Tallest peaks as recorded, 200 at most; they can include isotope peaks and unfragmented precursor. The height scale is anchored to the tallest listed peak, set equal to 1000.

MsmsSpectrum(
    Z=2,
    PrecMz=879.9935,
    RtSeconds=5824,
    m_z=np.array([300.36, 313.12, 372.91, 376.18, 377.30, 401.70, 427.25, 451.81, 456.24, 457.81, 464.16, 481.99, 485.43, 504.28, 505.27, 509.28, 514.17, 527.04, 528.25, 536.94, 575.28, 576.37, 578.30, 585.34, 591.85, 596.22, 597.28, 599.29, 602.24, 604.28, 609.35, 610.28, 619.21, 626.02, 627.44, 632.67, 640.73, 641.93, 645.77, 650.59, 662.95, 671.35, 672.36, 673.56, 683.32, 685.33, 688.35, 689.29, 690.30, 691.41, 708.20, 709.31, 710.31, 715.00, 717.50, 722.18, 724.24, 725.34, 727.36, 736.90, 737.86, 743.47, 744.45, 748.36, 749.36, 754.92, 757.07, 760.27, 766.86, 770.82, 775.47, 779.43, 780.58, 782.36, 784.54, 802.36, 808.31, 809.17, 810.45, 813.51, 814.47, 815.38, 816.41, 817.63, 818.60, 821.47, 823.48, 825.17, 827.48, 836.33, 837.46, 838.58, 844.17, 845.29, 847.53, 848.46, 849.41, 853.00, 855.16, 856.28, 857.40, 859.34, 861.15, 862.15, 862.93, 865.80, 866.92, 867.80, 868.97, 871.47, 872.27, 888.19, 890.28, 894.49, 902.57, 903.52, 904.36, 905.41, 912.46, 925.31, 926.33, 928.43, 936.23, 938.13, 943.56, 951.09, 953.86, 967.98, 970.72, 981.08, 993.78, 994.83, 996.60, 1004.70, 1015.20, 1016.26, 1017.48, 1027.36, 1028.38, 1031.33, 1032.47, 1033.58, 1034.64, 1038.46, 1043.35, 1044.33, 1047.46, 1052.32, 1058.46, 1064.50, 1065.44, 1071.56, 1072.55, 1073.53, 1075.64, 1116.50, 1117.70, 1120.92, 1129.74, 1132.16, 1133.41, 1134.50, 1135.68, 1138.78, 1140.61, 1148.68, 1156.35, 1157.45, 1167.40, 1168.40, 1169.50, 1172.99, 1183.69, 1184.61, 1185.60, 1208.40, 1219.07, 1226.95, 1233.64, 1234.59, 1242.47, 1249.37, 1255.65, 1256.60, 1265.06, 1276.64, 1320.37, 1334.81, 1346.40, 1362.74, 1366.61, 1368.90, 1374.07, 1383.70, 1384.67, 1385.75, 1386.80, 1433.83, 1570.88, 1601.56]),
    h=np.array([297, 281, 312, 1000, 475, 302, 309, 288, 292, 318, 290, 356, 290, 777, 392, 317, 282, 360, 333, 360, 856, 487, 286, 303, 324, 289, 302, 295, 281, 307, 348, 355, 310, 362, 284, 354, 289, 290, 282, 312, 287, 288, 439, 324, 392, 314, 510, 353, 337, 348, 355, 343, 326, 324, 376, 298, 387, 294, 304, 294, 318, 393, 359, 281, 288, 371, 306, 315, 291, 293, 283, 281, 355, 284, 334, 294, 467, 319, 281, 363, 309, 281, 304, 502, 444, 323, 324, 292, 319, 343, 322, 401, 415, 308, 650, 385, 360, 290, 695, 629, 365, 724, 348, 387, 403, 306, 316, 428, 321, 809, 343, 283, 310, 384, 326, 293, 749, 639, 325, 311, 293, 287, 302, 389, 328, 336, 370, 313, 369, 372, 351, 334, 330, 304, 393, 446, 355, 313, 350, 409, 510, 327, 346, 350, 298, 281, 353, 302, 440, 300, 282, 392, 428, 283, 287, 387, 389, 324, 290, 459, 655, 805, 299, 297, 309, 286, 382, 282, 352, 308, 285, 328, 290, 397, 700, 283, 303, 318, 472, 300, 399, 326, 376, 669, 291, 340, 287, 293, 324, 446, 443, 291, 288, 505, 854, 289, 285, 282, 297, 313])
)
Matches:
#1 LNVAEVTQSEIAQK(+229.16): 99%
PTMs: a TMT 6/10/11-plex tag on K14
Formula: C73[13C]4H132N19[15N]O26
Calculated mass: 1757.9726 Da
Matched intensity: 11%
Bonds covered: 8 of 13
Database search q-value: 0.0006
Source protein: Alpha-parvin (PARVA, Q9NVD7)
Measured neutral mass: 1757.972 Da
Residues the ladder does not order: L1-E5, S9-E10
Fragment ions:
376.18	y1 +K(+229.16)
504.28	y2 +Q
575.28	y3 +A
688.35	y4 +I
904.36	y6 +SE
1032.47	y7 +Q
1133.41	y8 +T
527.04	b5
727.36	b7 +VT
1071.56	b10 +QSE
1184.61	b11 +I
1255.65	b12 +A
1383.70	b13 +Q
671.35	y4-17
1033.58	y7 M+1

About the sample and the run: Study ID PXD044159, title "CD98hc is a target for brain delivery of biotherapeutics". This sample is of Homo sapiens origin. Peptides were produced with trypsin as the protease. Spectra were recorded on Orbitrap Fusion using CID fragmentation. Fragment tolerance: 0.5 m/z.